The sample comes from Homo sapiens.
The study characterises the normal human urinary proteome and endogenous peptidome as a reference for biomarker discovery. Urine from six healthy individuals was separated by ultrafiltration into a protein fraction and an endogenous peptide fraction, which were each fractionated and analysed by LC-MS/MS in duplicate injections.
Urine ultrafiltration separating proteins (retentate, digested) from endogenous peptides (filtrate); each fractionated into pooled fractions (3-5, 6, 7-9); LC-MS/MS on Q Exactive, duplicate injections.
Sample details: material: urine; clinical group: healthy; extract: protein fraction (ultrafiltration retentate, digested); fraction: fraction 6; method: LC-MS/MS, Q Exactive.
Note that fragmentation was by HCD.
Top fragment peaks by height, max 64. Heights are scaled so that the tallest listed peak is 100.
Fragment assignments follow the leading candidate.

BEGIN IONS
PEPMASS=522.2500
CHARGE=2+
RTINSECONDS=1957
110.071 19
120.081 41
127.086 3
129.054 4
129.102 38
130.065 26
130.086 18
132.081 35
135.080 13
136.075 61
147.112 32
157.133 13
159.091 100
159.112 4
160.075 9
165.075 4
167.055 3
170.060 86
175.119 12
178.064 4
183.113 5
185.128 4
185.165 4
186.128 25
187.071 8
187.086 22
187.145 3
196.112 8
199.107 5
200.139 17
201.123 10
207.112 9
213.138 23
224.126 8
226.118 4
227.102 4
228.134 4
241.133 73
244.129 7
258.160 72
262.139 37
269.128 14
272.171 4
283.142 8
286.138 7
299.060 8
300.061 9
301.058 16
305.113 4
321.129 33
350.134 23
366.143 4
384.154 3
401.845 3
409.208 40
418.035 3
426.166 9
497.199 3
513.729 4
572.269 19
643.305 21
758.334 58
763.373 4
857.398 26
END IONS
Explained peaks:
147.112: y1
262.139: y2
409.208: y3
572.269: y4
643.305: y5
758.334: y6
857.398: y7
129.102: y1-18
130.086: y1-17
244.129: y2-18
258.160: a2
513.729: parent-17^2+
187.071: DA internal
286.138: VDA internal
350.134: DAY internal
426.166: YFD internal
497.199: DAYF internal
120.081: imm(F)
136.075: imm(Y)
159.091: imm(W)
Call: WVDAYFDK 90%
Elemental formula: C51H66N10O14; Precursor error: +9.0 ppm; Intensity explained: 52%; Protein match: Low-density lipoprotein receptor-related protein 2 (LRP2, P98164); Observed mass: 1042.485 Da